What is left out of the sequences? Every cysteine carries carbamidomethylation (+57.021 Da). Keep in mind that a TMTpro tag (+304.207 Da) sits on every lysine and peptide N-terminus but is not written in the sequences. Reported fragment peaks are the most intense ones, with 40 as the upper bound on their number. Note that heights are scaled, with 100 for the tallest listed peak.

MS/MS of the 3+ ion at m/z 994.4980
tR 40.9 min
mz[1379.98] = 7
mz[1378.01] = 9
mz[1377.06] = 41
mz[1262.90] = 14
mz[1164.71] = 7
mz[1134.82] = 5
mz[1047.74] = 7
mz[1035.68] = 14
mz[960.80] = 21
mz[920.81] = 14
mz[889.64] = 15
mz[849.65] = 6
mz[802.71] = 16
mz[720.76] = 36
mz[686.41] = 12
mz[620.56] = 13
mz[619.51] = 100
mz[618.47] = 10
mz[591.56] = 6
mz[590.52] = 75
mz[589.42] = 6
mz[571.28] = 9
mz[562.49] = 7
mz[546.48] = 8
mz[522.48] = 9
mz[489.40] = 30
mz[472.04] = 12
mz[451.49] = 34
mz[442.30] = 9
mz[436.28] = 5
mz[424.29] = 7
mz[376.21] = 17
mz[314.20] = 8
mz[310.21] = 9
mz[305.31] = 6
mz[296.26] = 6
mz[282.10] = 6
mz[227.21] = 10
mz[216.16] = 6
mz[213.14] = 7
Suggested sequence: ALTPDSASSGANPESQEDAETPAK
ID confidence: 99%
Calculated monoisotopic mass: 2980.4758 Da
Precursor error: -1.2 ppm
Matched intensity: 80%
Cleavages seen: 19 of 23
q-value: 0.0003
Taxon: Mus musculus
Stretches of unproven order: P4-D5, G10-A11, P13-E14, S15-Q16
Annotated peaks: y3 (619.51); b3 (590.52); b12 (1377.06); y4 (720.76); y1 (451.49); b2 (489.40); b7 (960.80); b1 (376.21); b5 (802.71); b6 (889.64); y7 (1035.68); y6 (920.81); b11 (1262.90); y3 M+1 (620.56); b12 M+1 (1378.01); y2 (522.48); y3^2 (310.21); a3 (562.49); b8 (1047.74); y10 (1379.98); y8 (1164.71); y5 (849.65); b3 M+1 (591.56); b9 (1134.82)

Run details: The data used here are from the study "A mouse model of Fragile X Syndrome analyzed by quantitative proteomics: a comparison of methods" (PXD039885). Derived from Mus musculus. Sample details: material: cerebellum; tmt mix: wild type and Fmr1 knockout. Digest: trypsin. MS/MS on Orbitrap Eclipse, fragmentation by HCD. Low-resolution MS/MS; allow 0.5 m/z on fragment masses.